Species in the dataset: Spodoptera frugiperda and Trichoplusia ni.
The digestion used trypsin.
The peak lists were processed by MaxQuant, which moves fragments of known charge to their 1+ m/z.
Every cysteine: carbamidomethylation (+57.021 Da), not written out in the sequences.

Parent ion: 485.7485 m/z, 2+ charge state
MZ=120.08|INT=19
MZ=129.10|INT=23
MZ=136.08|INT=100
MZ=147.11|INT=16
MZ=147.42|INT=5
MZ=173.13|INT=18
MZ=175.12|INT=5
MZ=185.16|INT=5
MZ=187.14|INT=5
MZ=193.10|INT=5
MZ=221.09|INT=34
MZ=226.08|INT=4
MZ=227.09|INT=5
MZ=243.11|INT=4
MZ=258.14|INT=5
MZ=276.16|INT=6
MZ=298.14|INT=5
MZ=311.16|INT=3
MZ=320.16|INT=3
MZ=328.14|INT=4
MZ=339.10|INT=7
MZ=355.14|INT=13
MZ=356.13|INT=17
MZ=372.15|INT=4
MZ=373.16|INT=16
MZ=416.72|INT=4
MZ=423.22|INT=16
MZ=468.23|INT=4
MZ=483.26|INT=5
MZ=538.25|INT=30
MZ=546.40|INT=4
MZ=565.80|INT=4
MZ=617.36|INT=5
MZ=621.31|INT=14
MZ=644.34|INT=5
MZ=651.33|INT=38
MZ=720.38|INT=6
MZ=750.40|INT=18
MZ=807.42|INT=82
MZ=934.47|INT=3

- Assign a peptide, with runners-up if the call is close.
  - YGVIDFEK [firm, 99%]

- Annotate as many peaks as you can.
  imm(F) 120.08, y1-H2O 129.10, imm(Y) 136.08, y1 147.11, a2 193.10, b2 221.09, y2-H2O 258.14, y2 276.16, b3 320.16, y3 423.22, y4 538.25, y5 651.33, y6 750.40, y7 807.42

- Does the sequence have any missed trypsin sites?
  No missed cleavages.

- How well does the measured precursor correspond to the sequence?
  Error in ppm: +1.7 (calculated m/z 485.7477).

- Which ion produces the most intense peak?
  You are looking at imm(Y) at m/z 136.08, which corresponds to the immonium ion of tyrosine.